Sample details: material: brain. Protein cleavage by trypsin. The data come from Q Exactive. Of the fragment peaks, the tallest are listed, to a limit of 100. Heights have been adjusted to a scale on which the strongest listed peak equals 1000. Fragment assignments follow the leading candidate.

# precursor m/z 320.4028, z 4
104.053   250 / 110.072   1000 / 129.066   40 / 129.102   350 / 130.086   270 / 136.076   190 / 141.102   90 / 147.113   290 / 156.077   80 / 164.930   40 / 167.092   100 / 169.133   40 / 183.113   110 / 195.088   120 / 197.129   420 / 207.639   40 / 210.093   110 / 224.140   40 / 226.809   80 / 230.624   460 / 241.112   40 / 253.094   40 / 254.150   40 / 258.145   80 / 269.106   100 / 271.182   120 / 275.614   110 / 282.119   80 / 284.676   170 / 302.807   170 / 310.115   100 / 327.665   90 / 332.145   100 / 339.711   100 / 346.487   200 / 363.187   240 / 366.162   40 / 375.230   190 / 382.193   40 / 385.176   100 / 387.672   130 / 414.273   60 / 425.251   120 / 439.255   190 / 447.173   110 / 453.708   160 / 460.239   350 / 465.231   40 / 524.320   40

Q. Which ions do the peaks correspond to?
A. 147.113 is y(1) +K | 363.187 is y(3) +SE | 460.239 is y(4) +P | 230.624 is y(4)++ | 327.665 is y(6)++ +GH | 385.176 is y(7)++ +N(+0.98) | 453.708 is y(8)++ +H | 302.807 is y(8)+++ | 346.487 is y(9)+++ +M | 129.102 is y(1)-H2O | 130.086 is y(1)-NH3 | 258.145 is y(2)-H2O | 224.140 is b(2)-H2O | 167.092 is int GH-CO | 195.088 is int GH | 241.112 is int MH-CO | 253.094 is int HN(+0.98) | 269.106 is int MH | 310.115 is int HN(+0.98)G | 382.193 is int LMH | 447.173 is int HN(+0.98)GH | 104.053 is immonium M | 110.072 is immonium H

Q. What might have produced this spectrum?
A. QLMHN(+0.98)GHPSEK
Certainty: 0.98

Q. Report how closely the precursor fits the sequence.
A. We calculate m/z 320.4028, so the error is -0.1 ppm.

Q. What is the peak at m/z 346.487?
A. Ion y(9)+++ is the peak at m/z 346.487: the last 9 residues (MHNGHPSEK), charge 3+.